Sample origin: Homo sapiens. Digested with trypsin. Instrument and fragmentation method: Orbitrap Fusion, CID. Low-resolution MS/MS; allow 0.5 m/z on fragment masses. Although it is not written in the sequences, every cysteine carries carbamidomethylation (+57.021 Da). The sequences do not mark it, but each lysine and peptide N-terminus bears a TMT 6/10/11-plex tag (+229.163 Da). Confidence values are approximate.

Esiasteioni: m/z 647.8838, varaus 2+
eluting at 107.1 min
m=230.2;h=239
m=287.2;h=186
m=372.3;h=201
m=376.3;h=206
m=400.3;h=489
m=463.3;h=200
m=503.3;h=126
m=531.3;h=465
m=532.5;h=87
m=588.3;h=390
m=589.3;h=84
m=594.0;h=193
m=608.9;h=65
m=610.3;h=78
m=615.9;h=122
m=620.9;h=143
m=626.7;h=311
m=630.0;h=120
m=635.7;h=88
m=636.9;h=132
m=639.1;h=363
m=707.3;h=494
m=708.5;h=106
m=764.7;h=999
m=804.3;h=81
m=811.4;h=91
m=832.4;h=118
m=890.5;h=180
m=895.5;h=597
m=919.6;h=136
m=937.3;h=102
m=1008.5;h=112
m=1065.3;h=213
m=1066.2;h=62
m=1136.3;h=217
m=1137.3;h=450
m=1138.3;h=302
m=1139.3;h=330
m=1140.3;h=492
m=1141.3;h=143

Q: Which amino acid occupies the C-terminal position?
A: It is lysine (K).

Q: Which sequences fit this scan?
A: {"GLMGPFSK": 0.99}

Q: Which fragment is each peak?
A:
b1	287.2
a2	372.3
y1	376.3
b2	400.3
y2	463.3
a3	503.3
b3	531.3
b3 iso1	532.5
b4	588.3
b4 iso1	589.3
y3	610.3
precursor-18^2+	639.1
y4	707.3
b6	832.4
y6	895.5
b7	919.6
y7	1008.5

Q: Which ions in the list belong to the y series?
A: y1, y2, y3, y4, y6 and y7.